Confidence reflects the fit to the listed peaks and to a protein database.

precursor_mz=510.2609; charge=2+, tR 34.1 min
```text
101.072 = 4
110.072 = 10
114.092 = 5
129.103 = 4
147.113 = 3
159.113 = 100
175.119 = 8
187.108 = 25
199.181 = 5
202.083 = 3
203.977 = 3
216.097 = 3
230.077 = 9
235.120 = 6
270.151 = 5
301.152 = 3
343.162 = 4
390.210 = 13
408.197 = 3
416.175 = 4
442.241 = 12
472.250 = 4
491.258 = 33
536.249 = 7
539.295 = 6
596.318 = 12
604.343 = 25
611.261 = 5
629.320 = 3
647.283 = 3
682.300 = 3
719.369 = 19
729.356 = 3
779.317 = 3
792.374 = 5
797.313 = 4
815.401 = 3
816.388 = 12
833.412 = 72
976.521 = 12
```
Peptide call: SVNDLTSQR, 99%
Modified residues: none
Cleavages seen: 6 of 8
Neutral mass: 1018.507 Da
Identified fragments: imm. Q (101.072) | a2+ (159.113) | y1+ (175.119) | b2+ (187.108) | internal-ND-CO (202.083) | internal-SQ (216.097) | internal-ND (230.077) | b3+ (301.152) | internal-NDL (343.162) | y3+ (390.210) | b4+ (416.175) | y4+ (491.258) | y5+ (604.343) | y6+ (719.369) | y7-H2O+ (815.401) | y7-NH3+ (816.388) | y7+ (833.412)

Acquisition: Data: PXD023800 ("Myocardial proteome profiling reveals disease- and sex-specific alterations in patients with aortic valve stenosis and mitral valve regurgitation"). The sample is from Homo sapiens. Experimental condition: run type: pooled QC; method: Q Exactive HF-X, label-free data-dependent acquisition, unfractionated. Protease: trypsin. Fragmentation type: HCD.